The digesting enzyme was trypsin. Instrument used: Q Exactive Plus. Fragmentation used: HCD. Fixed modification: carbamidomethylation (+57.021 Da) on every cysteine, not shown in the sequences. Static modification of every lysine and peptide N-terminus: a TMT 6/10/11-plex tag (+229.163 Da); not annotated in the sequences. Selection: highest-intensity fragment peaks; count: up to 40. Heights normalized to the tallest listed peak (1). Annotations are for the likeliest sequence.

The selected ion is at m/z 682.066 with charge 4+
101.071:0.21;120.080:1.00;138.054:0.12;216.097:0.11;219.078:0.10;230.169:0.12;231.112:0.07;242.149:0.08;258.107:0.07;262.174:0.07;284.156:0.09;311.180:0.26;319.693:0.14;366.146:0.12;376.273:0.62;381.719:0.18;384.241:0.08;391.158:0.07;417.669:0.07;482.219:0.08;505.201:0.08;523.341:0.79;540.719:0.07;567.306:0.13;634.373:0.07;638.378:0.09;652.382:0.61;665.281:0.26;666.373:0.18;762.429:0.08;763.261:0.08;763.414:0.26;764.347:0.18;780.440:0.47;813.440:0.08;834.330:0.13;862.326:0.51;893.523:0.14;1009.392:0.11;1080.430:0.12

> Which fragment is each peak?
376.273 y1 +K, 523.341 y2 +F, 262.174 y2 2+, 652.382 y3 +E, 780.440 y4 +Q, 893.523 y5 +I, 482.219 b2 +AT(+79.97), 763.261 b4 +S(+79.97)N, 862.326 b5 +V, 1009.392 b6 +F, 1080.430 b7 +A, 634.373 y3-H2O, 762.429 y4-H2O, 763.414 y4-NH3, 381.719 y4-H2O 2+, 384.241 b2-H3PO4, 665.281 b4-H3PO4, 764.347 b5-H3PO4, 834.330 a5, 216.097 int QS, 219.078 int AM(+15.99), 242.149 int QI, 258.107 int QE, 366.146 int FAM(+15.99), 391.158 int FDQ, 101.071 imm(Q), 120.080 imm(F), 230.169 intact tag

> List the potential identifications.
AT(+79.97)S(+79.97)NVFAM(+15.99)FDQSQIQEFK
Assignment confidence: 0.99

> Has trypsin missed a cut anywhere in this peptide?
No, none.